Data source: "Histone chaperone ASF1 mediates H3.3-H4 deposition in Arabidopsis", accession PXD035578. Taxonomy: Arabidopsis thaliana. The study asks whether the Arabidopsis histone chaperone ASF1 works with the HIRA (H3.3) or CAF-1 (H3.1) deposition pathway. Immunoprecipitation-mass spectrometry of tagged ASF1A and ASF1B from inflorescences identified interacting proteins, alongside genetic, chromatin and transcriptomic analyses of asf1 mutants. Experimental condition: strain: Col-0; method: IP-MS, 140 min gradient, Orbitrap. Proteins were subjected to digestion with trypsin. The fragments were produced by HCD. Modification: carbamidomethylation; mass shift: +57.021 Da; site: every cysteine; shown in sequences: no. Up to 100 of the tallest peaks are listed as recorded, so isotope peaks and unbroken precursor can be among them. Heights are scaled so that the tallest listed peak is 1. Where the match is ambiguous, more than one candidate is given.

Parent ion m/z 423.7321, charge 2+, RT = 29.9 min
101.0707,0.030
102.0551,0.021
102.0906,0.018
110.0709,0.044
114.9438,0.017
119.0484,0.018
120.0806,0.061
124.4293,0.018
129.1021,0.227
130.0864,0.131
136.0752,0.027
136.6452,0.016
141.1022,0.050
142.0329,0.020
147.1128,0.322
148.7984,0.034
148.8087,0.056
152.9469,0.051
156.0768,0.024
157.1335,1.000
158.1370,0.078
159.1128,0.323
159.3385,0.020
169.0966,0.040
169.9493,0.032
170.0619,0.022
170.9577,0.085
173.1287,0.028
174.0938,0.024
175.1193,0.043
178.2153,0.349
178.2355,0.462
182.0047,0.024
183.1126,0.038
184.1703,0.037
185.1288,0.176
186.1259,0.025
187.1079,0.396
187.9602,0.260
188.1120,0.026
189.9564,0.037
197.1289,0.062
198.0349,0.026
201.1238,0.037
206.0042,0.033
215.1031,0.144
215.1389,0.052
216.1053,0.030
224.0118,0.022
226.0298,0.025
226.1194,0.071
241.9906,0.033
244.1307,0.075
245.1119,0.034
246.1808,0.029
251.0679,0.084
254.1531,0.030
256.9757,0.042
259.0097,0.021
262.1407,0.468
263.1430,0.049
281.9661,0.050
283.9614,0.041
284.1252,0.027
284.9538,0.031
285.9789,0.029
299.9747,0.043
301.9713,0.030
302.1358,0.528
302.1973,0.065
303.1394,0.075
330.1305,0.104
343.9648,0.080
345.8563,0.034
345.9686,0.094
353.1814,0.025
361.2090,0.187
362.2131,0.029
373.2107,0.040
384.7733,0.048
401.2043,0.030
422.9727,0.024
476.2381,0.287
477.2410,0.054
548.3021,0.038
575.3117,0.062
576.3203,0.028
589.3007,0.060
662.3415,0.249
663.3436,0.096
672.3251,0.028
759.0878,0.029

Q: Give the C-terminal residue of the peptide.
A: Lysine, symbol K.

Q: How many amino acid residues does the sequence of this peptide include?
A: The peptide has 8 residues.

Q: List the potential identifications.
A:
  ALSVDVDK [99%]

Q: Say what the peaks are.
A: {"129.10": "y1-H2O", "130.09": "y1-NH3", "147.11": "y1", "157.13": "a2", "158.14": "a2 13C", "185.13": "b2", "244.13": "y2-H2O", "245.11": "y2-NH3", "254.15": "b3-H2O", "262.14": "y2", "263.14": "y2 13C", "284.13": "int(SVD-H2O)", "302.14": "int(SVD)", "303.14": "int(SVD) 13C", "330.13": "int(DVD)", "361.21": "y3", "362.21": "y3 13C", "401.20": "int(SVDV)", "476.24": "y4", "477.24": "y4 13C", "575.31": "y5", "576.32": "y5 13C", "662.34": "y6", "663.34": "y6 13C"}

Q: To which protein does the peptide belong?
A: PHD finger protein ALFIN-LIKE 1 (AL1, Q9FFF5), residues 28 to 35.

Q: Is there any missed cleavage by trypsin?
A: No missed cleavages.

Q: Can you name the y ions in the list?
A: y1, y2, y3, y4, y5 and y6.

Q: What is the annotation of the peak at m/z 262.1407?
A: The peak at m/z 262.1407 is the ion y2, which here means the last 2 residues (DK), charge 1+.